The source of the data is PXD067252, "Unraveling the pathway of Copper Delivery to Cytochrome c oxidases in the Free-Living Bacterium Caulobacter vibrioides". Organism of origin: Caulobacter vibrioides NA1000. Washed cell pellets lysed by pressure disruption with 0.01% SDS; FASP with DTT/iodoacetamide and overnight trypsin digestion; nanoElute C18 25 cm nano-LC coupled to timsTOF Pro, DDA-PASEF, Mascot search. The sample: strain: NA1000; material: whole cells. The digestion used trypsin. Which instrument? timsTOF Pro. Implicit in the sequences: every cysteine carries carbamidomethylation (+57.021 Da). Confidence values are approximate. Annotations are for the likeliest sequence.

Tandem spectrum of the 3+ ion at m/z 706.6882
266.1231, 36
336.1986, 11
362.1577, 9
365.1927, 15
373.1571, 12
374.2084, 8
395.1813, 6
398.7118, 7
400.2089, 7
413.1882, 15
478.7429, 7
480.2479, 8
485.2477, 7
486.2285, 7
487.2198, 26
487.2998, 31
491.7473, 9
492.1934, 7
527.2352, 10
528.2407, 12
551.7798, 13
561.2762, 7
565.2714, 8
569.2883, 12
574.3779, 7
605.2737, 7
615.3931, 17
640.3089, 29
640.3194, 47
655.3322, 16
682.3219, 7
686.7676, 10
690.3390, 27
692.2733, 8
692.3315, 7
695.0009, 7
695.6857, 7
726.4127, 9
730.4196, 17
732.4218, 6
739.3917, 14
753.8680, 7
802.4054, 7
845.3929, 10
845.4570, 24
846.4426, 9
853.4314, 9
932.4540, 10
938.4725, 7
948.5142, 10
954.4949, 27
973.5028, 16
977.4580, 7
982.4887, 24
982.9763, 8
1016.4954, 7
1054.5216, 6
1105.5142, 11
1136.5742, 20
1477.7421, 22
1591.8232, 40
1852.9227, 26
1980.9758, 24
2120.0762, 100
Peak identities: 374.2084 [y_3 +QAR] | 487.2998 [y_4 +L] | 615.3931 [y_5 +K] | 730.4196 [y_6 +D] | 845.4570 [y_7 +D] | 973.5028 [y_8 +Q] | 1136.5742 [y_9 +Y] | 690.3390 [y_11++ +GW] | 1591.8232 [y_13 +LV] | 853.4314 [y_14++ +N] | 569.2883 [y_14+++] | 1852.9227 [y_15 +F] | 1980.9758 [y_16 +Q] | 266.1231 [b_2 +HQ] | 413.1882 [b_3 +F] | 527.2352 [b_4 +N] | 640.3194 [b_5 +L] | 739.3917 [b_6 +V] | 398.7118 [b_7++ +G] | 982.4887 [b_8 +W] | 491.7473 [b_8++] | 478.7429 [y_8-NH3++] | 395.1813 [b_3-H2O] | 954.4949 [a_8]
Peptide call: HQFNLVGWYQDDKLQAR
Estimated confidence: secure, 99%
Calculated monoisotopic mass: 2117.0443 Da; Precursor error: -0.7 ppm; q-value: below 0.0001